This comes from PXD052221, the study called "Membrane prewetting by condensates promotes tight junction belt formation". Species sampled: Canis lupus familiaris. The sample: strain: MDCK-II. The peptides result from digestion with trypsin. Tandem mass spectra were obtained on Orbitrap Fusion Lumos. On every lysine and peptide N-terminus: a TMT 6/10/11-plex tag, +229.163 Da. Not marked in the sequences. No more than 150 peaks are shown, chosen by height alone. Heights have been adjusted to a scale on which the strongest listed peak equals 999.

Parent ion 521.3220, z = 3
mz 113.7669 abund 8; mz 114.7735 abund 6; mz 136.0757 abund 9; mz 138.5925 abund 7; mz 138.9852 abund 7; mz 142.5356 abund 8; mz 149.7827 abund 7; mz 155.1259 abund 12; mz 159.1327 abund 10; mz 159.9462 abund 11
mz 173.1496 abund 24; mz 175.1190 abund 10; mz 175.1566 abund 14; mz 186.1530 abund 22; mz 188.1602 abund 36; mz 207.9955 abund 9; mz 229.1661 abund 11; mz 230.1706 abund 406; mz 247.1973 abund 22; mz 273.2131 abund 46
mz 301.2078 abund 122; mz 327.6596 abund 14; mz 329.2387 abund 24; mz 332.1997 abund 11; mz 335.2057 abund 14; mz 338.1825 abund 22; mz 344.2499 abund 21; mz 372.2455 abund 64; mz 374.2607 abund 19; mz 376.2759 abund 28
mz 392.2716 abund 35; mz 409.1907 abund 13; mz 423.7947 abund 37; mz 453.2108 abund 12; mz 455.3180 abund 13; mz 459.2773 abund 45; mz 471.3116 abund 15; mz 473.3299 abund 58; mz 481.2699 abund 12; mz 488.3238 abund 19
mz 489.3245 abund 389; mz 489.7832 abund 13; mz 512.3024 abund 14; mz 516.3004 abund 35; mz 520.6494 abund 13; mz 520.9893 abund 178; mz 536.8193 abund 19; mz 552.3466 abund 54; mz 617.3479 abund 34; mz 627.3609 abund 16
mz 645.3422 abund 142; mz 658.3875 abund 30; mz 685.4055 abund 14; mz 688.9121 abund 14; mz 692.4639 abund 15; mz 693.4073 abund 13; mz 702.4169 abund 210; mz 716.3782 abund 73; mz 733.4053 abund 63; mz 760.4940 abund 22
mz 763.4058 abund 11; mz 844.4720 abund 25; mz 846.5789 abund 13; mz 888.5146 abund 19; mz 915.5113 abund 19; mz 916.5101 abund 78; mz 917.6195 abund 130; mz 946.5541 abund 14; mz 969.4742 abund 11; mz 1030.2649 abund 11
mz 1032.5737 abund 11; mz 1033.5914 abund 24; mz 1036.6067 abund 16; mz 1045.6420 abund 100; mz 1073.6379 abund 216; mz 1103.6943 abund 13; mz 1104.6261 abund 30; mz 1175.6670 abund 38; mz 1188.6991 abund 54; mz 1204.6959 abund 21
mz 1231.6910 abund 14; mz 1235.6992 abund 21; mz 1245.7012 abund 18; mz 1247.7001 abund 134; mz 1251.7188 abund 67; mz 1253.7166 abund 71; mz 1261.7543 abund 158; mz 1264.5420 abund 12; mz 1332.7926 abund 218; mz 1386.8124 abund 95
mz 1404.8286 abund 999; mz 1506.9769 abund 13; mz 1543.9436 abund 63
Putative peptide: AASGEAKP(ox)K
Certainty: 0.90
Also possible: -
Modifications: oxidation on P8; Molecular formula: C60[13C]12H123N14[15N]3O20; Calculated mass: 1560.9444 Da; Intensity explained: 40%; Backbone bonds with an ion: 8 of 8; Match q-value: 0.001
Assigned peaks: 376.2759 -> y1+, 489.3245 -> y2+, 846.5789 -> y3+, 423.7947 -> y3++, 917.6195 -> y4+, 1103.6943 -> y6+, 552.3466 -> y6++, 1261.7543 -> y8+, 301.2078 -> b1+, 372.2455 -> b2+, 459.2773 -> b3+, 516.3004 -> b4+, 645.3422 -> b5+, 716.3782 -> b6+, 1073.6379 -> b7+, 471.3116 -> y2-H2O+, 273.2131 -> a1+, 344.2499 -> a2+, 617.3479 -> a5+, 1045.6420 -> a7+, 230.1706 -> cleaved tag